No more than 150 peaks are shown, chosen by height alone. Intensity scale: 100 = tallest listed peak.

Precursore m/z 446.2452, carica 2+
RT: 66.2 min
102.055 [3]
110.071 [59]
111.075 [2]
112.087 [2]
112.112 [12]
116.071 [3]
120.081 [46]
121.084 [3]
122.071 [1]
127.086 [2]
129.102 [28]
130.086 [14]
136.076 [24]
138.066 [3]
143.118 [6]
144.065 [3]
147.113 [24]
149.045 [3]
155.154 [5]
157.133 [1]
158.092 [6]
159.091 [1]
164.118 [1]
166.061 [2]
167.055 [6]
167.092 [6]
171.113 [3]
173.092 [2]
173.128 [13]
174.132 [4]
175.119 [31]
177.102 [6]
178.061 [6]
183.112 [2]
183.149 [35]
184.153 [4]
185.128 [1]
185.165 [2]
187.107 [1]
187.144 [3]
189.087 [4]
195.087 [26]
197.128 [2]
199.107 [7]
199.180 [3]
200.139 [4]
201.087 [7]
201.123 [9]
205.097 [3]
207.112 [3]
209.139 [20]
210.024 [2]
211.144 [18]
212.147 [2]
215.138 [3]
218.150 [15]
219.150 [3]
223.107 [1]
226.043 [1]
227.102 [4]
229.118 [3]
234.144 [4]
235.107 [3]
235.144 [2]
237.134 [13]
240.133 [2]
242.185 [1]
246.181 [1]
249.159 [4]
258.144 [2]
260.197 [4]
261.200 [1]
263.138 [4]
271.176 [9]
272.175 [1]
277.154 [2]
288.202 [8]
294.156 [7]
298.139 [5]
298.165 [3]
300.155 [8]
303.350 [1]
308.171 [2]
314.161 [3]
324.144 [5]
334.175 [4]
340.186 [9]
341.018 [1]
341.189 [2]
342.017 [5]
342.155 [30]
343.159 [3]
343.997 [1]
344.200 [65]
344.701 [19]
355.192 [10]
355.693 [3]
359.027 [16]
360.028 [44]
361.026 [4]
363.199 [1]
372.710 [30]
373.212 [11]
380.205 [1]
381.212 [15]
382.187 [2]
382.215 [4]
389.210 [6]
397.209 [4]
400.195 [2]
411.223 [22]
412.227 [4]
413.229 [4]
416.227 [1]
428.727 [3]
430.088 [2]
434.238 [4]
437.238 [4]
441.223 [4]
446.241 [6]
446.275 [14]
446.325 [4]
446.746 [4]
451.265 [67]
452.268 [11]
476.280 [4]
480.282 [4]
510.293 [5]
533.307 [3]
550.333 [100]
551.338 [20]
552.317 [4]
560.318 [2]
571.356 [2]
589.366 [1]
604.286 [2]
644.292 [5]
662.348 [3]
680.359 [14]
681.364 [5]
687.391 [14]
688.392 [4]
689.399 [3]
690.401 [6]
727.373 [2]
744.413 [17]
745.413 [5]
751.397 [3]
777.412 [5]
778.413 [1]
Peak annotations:
* 175.119 = y1 +R
* 288.202 = y2 +L
* 451.265 = y3 +Y
* 550.333 = y4 +V
* 687.391 = y5 +H
* 344.200 = y5^2
* 744.413 = y6 +G
* 372.710 = y6^2
* 205.097 = b2 +FG
* 342.155 = b3 +H
* 441.223 = b4 +V
* 604.286 = b5 +Y
* 158.092 = y1-NH3
* 271.176 = y2-NH3
* 434.238 = y3-NH3
* 533.307 = y4-NH3
* 324.144 = b3-H2O
* 177.102 = a2
* 314.161 = a3
* 413.229 = a4
* 437.238 = p-H2O^2
* 446.241 = p^2
* 167.092 = internal GH-CO
* 195.087 = internal GH
* 209.139 = internal HV-CO
* 235.144 = internal VY-CO
* 237.134 = internal HV
* 249.159 = internal YL-CO
* 263.138 = internal VY
* 277.154 = internal YL
* 294.156 = internal GHV
* 400.195 = internal HVY
* 110.071 = imm H
* 112.087 = imm R-NH3
* 120.081 = imm F
* 136.076 = imm Y
* 111.075 = imm H iso1
* 121.084 = imm F iso1
* 343.159 = b3 iso1
* 344.701 = y5^2 iso1
* 373.212 = y6^2 iso1
* 446.746 = p^2 iso1
* 452.268 = y3 iso1
* 551.338 = y4 iso1
* 688.392 = y5 iso1
* 689.399 = y5 iso2
* 745.413 = y6 iso1
Peptide: FGHVYLR (confident, 99%)
Chemical formula: C43H62N12O9; Precursor mass error: -0.5 ppm; Cleavages seen: 6 of 6; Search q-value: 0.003; Neutral mass: 890.476 Da

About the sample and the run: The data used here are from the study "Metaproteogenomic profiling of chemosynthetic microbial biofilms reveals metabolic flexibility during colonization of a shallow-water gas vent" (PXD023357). Recorded for this sample: organism: microbial mat metagenome (Epsilon- and Gammaproteobacteria); material: filamentous microbial biofilm; setting: shallow-water marine gas vent, about 3 m depth; extract: total protein, Laemmli buffer and urea, in-gel trypsin digest; method: label-free nanoLC-MS/MS, C18, Q Exactive HF, data-dependent acquisition. Protein digestion was performed with trypsin.